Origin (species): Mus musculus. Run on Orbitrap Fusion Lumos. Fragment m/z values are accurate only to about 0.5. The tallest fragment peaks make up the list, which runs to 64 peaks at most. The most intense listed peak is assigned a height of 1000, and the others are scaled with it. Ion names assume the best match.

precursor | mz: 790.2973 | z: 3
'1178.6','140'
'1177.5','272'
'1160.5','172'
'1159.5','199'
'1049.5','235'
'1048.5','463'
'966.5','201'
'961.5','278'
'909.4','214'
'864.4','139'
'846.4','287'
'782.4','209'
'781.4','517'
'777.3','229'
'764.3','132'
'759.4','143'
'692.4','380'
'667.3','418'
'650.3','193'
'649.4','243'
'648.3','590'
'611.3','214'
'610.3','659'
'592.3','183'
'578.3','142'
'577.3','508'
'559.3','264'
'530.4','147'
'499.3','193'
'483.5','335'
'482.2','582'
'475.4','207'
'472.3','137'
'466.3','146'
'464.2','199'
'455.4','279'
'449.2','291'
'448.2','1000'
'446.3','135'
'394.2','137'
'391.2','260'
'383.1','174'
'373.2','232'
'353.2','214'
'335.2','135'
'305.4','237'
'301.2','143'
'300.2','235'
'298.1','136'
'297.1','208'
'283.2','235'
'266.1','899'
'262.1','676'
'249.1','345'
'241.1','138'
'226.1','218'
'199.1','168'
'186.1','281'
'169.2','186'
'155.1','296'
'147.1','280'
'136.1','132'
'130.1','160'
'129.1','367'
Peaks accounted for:
147.1  y1
262.1  y2
391.2  y3
448.2  y4
577.3  y5
648.3  y6
777.3  y7
864.4  y8
266.1  b2
353.2  b3
482.2  b4
610.3  b5
667.3  b6
781.4  b7
909.4  b8
455.4  b8++
966.5  b9
129.1  y1-H2O
373.2  y3-H2O
759.4  y7-H2O
846.4  y8-H2O
1048.5  y10-H3PO4
249.1  b2-NH3
335.2  b3-H2O
592.3  b5-H2O
764.3  b7-NH3
961.5  b17++ or y9-H2O
449.2  y4 isotope
578.3  y5 isotope
611.3  b5 isotope
649.4  y6 isotope
782.4  b7 isotope
1049.5  y10-H3PO4 isotope
Leading candidate: HQSEQGNQGQES[+79.9663]DSEAEGEDK
Confidence: moderate, 80%
Also possible: HQSEQGNQGQESDS[+79.9663]EAEGEDK - very low, 20%
Positional isomers that this scan does not fully resolve.
Source protein: SPARC-like protein 1 (Sparcl1, P70663) | Residues: 259-279 | Organism: Mus musculus | Neutral mass: 2367.870 Da